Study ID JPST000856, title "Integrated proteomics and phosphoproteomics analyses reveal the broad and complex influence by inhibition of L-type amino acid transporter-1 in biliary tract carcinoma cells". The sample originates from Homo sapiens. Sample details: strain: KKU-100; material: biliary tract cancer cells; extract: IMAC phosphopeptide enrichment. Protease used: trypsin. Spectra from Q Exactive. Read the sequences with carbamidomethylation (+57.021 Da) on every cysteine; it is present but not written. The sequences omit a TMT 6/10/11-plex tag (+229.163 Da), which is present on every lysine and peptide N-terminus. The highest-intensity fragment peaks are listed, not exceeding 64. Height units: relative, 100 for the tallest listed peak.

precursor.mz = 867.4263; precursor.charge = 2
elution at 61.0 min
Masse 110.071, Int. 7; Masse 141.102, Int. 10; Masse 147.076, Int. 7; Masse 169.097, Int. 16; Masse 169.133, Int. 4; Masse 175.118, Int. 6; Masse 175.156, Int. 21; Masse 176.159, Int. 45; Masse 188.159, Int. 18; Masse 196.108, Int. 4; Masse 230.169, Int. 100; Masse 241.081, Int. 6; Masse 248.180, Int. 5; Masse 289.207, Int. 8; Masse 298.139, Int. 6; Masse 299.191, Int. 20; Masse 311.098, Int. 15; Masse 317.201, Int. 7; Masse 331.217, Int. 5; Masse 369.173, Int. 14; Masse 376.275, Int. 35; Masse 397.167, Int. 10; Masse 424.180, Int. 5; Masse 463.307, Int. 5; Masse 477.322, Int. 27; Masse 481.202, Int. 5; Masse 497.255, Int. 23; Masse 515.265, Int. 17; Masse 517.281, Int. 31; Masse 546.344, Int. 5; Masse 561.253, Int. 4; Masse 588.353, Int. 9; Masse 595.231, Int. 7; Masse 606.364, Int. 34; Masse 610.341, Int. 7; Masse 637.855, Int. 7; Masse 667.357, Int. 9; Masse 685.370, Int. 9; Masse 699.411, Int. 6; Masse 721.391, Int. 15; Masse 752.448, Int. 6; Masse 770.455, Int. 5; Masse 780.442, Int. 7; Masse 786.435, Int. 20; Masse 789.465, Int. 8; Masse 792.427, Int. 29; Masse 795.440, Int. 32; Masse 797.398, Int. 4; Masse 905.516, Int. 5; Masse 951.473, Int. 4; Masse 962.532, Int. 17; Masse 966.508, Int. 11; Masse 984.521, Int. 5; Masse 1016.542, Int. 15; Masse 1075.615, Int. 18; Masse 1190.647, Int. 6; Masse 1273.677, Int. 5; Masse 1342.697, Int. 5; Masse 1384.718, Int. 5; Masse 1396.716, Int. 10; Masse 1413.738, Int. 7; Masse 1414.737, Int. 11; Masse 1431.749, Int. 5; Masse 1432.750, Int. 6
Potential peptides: {"S[+79.9663]M[+15.9949]DLGIADETK": "firm, 99%"}
Mods: phosphorylation on S1 and oxidation on M2 | Elemental formula: C64[13C]8H123N14[15N]2O28PS | Theoretical neutral mass: 1732.8360 Da | Error: +1.2 ppm | Matched intensity: 40% | Cleavages seen: 10 of 10 | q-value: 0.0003 | Source protein: Partitioning defective 3 homolog (PARD3, Q8TEW0) | Organism: Homo sapiens
Fragment ions: y1 (376.275) | y2 (477.322) | y3 (606.364) | y4 (721.391) | y5 (792.427) | y6 (905.516) | y7 (962.532) | y8 (1075.615) | y9 (1190.647) | b1 (397.167) | y3-H2O (588.353) | y10-CH4SO (1273.677) | b3-H3PO4 (561.253) | b3-CH4SO (595.231) | a1 (369.173) | cleaved tag (230.169)